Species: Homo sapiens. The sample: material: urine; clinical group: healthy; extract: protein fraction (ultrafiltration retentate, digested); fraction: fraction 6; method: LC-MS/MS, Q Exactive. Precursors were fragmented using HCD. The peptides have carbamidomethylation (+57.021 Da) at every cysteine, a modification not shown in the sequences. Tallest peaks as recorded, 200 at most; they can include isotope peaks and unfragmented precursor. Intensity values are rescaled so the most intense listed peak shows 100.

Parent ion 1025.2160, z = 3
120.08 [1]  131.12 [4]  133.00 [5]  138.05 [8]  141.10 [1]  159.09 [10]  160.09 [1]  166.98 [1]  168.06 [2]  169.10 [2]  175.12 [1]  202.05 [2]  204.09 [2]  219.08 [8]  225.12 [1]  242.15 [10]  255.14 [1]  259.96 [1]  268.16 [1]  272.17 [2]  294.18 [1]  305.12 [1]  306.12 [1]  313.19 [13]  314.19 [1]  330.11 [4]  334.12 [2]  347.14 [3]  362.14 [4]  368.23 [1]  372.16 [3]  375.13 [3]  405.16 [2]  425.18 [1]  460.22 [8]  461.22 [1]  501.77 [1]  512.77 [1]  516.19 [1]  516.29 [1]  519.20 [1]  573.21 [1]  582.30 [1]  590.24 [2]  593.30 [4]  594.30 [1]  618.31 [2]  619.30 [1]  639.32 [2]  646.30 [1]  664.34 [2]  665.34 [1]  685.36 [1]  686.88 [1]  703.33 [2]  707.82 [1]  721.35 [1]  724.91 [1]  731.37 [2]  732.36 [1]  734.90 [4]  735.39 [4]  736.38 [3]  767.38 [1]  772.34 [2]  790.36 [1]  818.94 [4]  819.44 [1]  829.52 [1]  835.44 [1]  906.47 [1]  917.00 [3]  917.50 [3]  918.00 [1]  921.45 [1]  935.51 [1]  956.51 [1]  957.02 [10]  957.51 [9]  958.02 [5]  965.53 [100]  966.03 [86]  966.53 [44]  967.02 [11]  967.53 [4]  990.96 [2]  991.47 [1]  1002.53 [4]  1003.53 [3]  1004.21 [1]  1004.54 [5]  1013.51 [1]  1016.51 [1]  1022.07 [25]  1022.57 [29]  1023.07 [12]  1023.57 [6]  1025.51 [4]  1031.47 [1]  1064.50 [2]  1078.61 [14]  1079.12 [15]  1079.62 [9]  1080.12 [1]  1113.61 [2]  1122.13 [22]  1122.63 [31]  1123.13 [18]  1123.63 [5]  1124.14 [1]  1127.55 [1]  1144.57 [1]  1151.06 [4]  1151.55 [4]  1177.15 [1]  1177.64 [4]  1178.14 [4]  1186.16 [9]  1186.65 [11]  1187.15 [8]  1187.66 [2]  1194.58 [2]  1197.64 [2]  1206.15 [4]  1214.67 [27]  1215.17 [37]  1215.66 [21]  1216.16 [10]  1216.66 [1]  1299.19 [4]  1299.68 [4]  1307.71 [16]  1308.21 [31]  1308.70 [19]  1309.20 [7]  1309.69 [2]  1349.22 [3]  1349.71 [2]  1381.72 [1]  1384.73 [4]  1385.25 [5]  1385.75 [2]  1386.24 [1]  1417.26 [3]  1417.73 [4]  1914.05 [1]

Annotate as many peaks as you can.
mz,ion
175.12,y1
272.17,y2
516.29,y4
724.91,y13^2
818.94,y15^2
917.00,y17^2
965.53,y18^2
1022.07,y19^2
1078.61,y20^2
1122.13,y21^2
1186.16,y22^2
1214.67,y23^2
1307.71,y24^2
242.15,b2
313.19,b3
460.22,b4
646.30,b5
703.33,b6
1144.57,b10
255.14,y2-NH3
956.51,y18-H2O^2
957.02,y18-NH3^2
1113.61,y21-NH3^2
1177.15,y22-H2O^2
1177.64,y22-NH3^2
1206.15,y23-NH3^2
1299.19,y24-NH3^2
225.12,b2-NH3
582.30,b5-CH4SO
639.32,b6-CH4SO
767.38,b7-CH4SO
1127.55,b10-NH3
618.31,a5
219.08,internal AM(ox)
294.18,internal PPV
306.12,internal M(ox)W-CO
334.12,internal M(ox)W
347.14,internal QAM(ox)
372.16,internal WGQ
405.16,internal AM(ox)W
519.20,internal M(ox)WGQ
619.30,internal PVSTSF
120.08,imm. F
159.09,imm. W
160.09,imm. W isotope
314.19,b3 isotope
461.22,b4 isotope
819.44,y15^2 isotope
917.50,y17^2 isotope
918.00,y17^2 2nd isotope
957.51,y18-NH3^2 isotope
958.02,y18-NH3^2 2nd isotope
966.03,y18^2 isotope
966.53,y18^2 2nd isotope
967.02,y18^2 3rd isotope
1022.57,y19^2 isotope
1023.07,y19^2 2nd isotope
1023.57,y19^2 3rd isotope
1079.12,y20^2 isotope
1079.62,y20^2 2nd isotope
1080.12,y20^2 3rd isotope
1122.63,y21^2 isotope
1123.13,y21^2 2nd isotope
1123.63,y21^2 3rd isotope
1178.14,y22-NH3^2 isotope
1186.65,y22^2 isotope
1187.15,y22^2 2nd isotope
1187.66,y22^2 3rd isotope
1215.17,y23^2 isotope
1215.66,y23^2 2nd isotope
1216.16,y23^2 3rd isotope
1308.21,y24^2 isotope
1308.70,y24^2 2nd isotope
1309.20,y24^2 3rd isotope

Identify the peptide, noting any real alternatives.
LQAM(ox)WGQSLLPPVSTSFTTGGLRIPFPR (almost certain)

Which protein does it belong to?
Tenascin-X (TNXB, P22105), residues 4001 to 4028.

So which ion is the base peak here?
That peak, m/z 965.53, is y18^2: the last 18 residues (PPVSTSFTTGGLRIPFPR), charge 2+.